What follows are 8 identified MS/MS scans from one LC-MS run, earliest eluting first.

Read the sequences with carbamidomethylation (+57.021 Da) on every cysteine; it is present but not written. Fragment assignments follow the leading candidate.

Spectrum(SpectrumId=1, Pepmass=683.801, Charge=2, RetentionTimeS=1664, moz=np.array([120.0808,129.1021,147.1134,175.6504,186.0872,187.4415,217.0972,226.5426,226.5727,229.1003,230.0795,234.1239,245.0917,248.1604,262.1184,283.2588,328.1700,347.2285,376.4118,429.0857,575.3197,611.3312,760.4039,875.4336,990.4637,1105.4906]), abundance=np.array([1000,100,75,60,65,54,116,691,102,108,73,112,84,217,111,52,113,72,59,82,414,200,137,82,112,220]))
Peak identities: y_1 147.1134; y_2 248.1604; y_3 347.2285; y_5 575.3197; y_7 760.4039; y_8 875.4336; y_9 990.4637; y_10 1105.4906; b_2 262.1184; y_1-H2O 129.1021; b_2-NH3 245.0917; a_2 234.1239; int(GQ) 186.0872; int(PM) 229.1003; int(ND) 230.0795; int(PMV) 328.1700; immonium F 120.0808
Rank 1: FNDDDGQPMVTK (very strong)
Observed mass: 1365.587 Da
Order taken from the database: F1-N2, G6-Q7, P8-M9

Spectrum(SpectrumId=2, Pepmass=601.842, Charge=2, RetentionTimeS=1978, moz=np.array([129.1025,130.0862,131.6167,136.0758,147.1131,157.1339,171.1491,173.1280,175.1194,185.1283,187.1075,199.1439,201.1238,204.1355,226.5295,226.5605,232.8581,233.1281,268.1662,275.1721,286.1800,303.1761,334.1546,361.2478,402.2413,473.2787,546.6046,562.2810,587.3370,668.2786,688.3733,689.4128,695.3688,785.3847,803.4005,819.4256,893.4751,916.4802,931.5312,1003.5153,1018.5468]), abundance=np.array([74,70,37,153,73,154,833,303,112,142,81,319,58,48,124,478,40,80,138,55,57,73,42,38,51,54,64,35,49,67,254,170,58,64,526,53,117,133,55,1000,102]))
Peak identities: y_1 147.1131; y_3 361.2478; y_7 689.4128; y_10 931.5312; y_11 1018.5468; b_2 185.1283; y_1-H2O 129.1025; y_1-NH3 130.0862; a_2 157.1339
Rank 1: LASGNAGSALTIK (strong)
Observed mass: 1201.669 Da
Order taken from the database: L1-A2, G4-A6, G7-L10, T11-I12
Likely interfering peptide: VVSIDTNAVQR (2+, m/z 601.33): y_1 175.1194; b_2 199.1439; y_2 303.1761; y_6 688.3733; y_7 803.4005; y_8 916.4802; y_9 1003.5153

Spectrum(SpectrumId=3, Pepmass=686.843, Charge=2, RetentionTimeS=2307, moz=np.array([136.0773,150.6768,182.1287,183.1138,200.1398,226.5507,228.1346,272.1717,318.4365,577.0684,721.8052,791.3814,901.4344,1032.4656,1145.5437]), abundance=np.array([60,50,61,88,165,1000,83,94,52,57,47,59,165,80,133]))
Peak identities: y_9 901.4344; y_10 1032.4656; y_11 1145.5437; b_2 228.1346; a_2 200.1398
Rank 1: QVLMSSGSTTFSK (strong)
Observed mass: 1371.671 Da
Order taken from the database: Q1-V2, S5-K13

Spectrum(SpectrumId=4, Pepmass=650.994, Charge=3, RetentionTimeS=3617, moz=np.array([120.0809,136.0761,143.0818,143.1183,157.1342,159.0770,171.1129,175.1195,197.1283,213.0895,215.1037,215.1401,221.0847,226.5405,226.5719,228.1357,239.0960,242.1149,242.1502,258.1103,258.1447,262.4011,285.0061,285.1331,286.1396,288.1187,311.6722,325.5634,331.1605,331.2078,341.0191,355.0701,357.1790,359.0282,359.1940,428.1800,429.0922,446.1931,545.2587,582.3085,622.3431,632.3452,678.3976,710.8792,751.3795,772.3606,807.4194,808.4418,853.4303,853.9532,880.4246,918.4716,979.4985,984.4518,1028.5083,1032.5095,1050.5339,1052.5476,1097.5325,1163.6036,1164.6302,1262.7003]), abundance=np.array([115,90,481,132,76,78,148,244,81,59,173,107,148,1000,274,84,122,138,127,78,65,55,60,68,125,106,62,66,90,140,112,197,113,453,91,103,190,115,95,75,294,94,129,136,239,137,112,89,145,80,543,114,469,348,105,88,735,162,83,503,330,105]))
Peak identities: y_1 175.1195; y_7 772.3606; y_9 984.4518; y_10 1097.5325; b_2 228.1357; y_15-H2O²⁺ 853.4303; b_16-NH3²⁺ 880.4246; immonium F 120.0809
Rank 1: LNQTIFHLPDGPDQEAR (strong)
Observed mass: 1949.960 Da
Order taken from the database: L1-N2, Q3-H7, P9-D10, G11-A16
Likely interfering peptide: AAVDATSAVLAVEEGPHGVR (3+, m/z 650.34): b_2 143.0818; b_3 242.1502; b_4 357.1790; y_6 622.3431; y_9 979.4985; y_10 1050.5339; y_12 1262.7003

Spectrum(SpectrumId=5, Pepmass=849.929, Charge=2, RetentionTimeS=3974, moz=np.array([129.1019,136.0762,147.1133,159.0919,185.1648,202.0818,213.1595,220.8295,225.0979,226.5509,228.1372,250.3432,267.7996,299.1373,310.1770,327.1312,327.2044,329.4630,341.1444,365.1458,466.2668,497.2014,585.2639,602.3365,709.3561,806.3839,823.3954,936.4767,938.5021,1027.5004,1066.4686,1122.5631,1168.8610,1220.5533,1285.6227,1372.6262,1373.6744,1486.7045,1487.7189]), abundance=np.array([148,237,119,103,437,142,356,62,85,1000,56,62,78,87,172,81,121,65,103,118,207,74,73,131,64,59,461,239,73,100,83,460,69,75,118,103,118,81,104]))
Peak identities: y_1 147.1133; y_2 310.1770; y_4 466.2668; y_6 709.3561; y_7 823.3954; y_8 936.4767; y_9 1122.5631; y_10 1285.6227; y_12 1486.7045; b_2 213.1595; b_3 327.2044; y_1-H2O 129.1019; y_7-NH3 806.3839; a_2 185.1648; int(NS) 202.0818; int(NSY) 365.1458; immonium Y 136.0762; immonium W 159.0919; y_12 13C 1487.7189
Rank 1: VLNSYWINQDGVYK (very strong)
Observed mass: 1697.843 Da
Order taken from the database: V1-L2, Q9-D10, G11-V12

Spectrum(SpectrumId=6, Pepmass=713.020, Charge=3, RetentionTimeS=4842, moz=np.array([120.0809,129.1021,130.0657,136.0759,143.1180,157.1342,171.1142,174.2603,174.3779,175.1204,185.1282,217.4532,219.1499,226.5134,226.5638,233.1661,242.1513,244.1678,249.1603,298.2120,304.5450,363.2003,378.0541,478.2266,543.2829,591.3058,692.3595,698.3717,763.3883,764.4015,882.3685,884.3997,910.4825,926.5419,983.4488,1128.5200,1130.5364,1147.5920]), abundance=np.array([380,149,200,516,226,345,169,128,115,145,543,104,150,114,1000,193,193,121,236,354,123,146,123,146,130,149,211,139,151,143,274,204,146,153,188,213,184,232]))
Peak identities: y_1 175.1204; y_3 363.2003; y_4 478.2266; y_5 591.3058; y_6 692.3595; y_7 763.3883; b_2 171.1142; b_3 242.1513; a_2 143.1180; immonium F 120.0809; immonium Y 136.0759
Rank 1: AVAYTAIYEGTSFATLDSTR (strong)
Observed mass: 2136.038 Da
Order taken from the database: A1-V2, Y4-F13, S18-T19

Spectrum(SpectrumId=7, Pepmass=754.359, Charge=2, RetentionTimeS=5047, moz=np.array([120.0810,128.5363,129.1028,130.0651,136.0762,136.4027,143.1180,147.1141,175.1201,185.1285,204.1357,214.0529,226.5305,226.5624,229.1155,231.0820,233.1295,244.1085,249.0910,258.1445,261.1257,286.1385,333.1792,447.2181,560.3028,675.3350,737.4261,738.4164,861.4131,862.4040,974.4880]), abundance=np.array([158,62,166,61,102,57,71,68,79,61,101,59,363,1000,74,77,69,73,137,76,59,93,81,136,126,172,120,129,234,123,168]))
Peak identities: y_1 147.1141; y_2 204.1357; y_3 333.1792; y_4 447.2181; y_5 560.3028; y_6 675.3350; y_7 861.4131; y_8 974.4880; b_3 286.1385; y_1-H2O 129.1028; a_3 258.1445
Rank 1: DGITM(ox)LWDLNEGK (very strong)
Observed mass: 1506.703 Da
Order taken from the database: D1-I3, T4-M5

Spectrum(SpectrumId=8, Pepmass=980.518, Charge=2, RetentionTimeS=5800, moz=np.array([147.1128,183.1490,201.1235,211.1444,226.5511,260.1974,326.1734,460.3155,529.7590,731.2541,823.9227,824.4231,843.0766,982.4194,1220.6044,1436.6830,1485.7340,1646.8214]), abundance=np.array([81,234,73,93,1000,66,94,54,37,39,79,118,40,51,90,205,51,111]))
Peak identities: y_1 147.1128; y_2 260.1974; y_4 460.3155; y_11 1220.6044; y_13 1436.6830; y_15 1646.8214; y_15²⁺ 823.9227; b_2 201.1235; int(PID) 326.1734; y_15²⁺ 13C 824.4231
Rank 1: ISIPIDTSDDAQMLSLIK (strong)
Observed mass: 1959.021 Da
Order taken from the database: I1-S2, P4-I5, D6-T7, S8-L14, S15-L16

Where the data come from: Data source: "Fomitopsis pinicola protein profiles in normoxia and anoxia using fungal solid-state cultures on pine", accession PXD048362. Source organism: Fomitopsis pinicola. The peptides come from proteins digested with trypsin. Instrument of acquisition: Orbitrap Exploris 480.